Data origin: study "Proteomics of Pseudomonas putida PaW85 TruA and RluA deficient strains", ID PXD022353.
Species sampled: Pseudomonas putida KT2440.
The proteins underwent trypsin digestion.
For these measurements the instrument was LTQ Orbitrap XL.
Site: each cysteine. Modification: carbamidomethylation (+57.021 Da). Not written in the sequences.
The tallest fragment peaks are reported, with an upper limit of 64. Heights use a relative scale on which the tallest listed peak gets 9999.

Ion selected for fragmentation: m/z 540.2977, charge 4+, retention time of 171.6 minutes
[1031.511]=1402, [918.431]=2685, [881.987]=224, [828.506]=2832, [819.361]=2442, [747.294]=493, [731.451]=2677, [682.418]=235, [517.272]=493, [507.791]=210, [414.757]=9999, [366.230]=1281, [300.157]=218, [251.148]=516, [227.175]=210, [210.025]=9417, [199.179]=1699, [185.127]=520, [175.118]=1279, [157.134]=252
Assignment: AAEERFDVIIADPPAFIKR
How sure: fairly confident
Elemental formula: C99H156N26O28
Bond coverage: 7 of 18
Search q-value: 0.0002
Taxon: Pseudomonas putida
Observed mass: 2157.162 Da
Order not shown by the fragments: A1-D7, A11-D12, P14-K18
What each peak is: y7(2+) 414.76, y7 828.51, b8 918.43, y6 731.45, b7 819.36, internal II-CO 199.18, b9 1031.51, y6(2+) 366.23, y1 175.12, internal IA 185.13, internal IA-CO 157.13, internal IAD 300.16, y9(2+) 507.79, internal II 227.18